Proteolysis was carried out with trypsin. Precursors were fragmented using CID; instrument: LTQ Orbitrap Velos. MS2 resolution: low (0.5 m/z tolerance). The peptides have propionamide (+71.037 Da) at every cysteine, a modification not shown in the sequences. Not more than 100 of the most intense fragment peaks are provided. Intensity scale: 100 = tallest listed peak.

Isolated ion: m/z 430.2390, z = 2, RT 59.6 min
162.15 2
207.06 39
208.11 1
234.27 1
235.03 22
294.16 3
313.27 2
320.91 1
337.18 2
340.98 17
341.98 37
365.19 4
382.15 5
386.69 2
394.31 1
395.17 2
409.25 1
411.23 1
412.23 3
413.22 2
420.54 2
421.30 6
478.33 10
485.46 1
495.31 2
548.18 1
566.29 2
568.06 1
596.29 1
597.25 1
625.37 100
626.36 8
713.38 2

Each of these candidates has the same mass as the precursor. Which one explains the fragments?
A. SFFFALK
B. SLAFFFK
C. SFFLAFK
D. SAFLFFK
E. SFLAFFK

C. Matching the b and y ions to the spectrum gives 7 for A, 4 for B, 11 for C, 4 for D and 7 for E.

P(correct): 0.99
Peak labels: 207.06 -> a2, 235.03 -> b2, 294.16 -> y2, 365.19 -> y3, 382.15 -> b3, 421.30 -> prec-H2O 2+, 478.33 -> y4, 495.31 -> b4, 625.37 -> y5, 626.36 -> y5 iso1